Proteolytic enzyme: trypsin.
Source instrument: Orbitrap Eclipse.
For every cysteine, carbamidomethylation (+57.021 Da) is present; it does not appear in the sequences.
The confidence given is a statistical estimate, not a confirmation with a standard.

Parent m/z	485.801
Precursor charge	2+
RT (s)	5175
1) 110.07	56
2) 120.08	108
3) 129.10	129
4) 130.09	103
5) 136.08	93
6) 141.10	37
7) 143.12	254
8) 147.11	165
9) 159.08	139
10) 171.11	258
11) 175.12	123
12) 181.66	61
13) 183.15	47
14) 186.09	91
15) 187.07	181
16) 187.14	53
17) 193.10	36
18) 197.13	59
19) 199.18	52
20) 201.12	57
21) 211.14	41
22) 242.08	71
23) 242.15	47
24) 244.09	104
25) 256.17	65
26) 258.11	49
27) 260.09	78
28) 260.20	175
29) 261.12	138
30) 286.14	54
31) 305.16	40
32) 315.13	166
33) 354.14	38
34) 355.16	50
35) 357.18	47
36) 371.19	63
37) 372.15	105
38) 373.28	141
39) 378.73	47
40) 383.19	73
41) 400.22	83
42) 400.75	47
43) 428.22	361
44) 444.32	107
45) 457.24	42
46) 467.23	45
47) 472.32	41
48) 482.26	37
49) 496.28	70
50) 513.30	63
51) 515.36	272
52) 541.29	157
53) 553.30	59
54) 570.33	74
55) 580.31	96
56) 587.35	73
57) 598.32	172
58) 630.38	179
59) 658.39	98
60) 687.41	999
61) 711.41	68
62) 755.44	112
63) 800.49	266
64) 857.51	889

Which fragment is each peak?
y1 +K	147.11
y2 +I	260.20
y3 +L	373.28
y4 +A	444.32
y5 +A	515.36
y6 +D	630.38
y7 +G	687.41
y8 +L	800.49
y8++	400.75
y9 +G	857.51
b2 +LG	171.11
b7	598.32
b8 +L	711.41
y1-H2O	129.10
y1-NH3	130.09
b7-H2O	580.31
a2	143.12
a7	570.33
int(DA-CO)	159.08
int(DA)	187.07
int(GDA)	244.09
int(AAL)	256.17
int(DAA)	258.11
int(LGD)	286.14
int(GDAA)	315.13
int(LGDA)	357.18
int(DAAL)	371.19

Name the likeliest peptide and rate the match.
LGLGDAALIK - near certain
Probable co-eluting peptide: ITPADLLAR [z=2] - y1 175.12, y4 472.32, y5 587.35, y6 658.39, y7 755.44